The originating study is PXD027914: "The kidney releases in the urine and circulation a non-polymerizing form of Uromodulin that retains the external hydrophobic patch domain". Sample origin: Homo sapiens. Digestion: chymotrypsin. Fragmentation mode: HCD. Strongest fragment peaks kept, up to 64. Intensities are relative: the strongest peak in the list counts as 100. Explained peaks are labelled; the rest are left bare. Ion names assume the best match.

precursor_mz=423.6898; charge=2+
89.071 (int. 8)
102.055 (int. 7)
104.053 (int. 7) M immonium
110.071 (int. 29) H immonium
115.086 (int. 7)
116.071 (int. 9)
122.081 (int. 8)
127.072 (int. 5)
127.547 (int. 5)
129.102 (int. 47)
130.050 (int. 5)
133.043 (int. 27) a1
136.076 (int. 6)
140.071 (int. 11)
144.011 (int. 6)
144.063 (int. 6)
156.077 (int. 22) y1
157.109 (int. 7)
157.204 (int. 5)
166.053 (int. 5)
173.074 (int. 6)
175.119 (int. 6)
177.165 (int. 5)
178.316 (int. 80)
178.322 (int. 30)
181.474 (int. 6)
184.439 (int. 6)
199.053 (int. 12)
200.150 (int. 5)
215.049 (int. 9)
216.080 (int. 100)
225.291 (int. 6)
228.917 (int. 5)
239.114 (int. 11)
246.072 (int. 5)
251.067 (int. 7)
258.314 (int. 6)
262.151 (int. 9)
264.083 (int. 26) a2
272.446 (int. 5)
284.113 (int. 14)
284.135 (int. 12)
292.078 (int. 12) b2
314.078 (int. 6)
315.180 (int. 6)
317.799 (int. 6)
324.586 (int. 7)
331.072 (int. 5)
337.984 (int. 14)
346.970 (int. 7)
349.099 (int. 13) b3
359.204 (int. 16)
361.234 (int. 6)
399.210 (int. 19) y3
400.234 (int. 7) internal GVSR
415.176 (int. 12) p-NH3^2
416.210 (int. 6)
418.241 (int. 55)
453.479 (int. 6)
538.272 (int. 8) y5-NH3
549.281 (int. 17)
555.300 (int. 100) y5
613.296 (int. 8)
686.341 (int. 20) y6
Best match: C(+57.02)MGVSRH
Estimated probability: 99%
Also possible: -
Mods: carbamidomethylation on C1
Molecular formula: C32H55N13O10S2
Calculated monoisotopic mass: 845.3636 Da
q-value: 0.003
Protein: Basement membrane-specific heparan sulfate proteoglycan core protein (HSPG2, P98160)
Order not shown by the fragments: S5-R6